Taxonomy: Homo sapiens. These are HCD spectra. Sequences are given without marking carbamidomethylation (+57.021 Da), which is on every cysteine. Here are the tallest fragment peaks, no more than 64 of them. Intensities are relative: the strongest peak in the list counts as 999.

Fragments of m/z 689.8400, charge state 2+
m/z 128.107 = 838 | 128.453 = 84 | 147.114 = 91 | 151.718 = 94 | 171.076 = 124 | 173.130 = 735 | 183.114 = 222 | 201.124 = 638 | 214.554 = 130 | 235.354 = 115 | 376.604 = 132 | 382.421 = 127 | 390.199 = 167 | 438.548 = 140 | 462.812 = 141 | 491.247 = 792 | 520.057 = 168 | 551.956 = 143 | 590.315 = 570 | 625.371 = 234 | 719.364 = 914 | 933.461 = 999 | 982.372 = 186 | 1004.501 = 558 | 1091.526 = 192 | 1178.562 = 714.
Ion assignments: 147.11 y(1) +K; 390.20 y(3) +NE; 491.25 y(4) +T; 590.32 y(5) +V; 719.36 y(6) +E; 933.46 y(8) +DV; 1004.50 y(9) +A; 1091.53 y(10) +S; 1178.56 y(11) +S; 201.12 b(2) +VT; 183.11 b(2)-H2O; 173.13 a(2)
Rank 1: VTSSADVEVTNEK (99%)
Mods: none
Formula: C56H95N15O25
Monoisotopic mass: 1377.6624 Da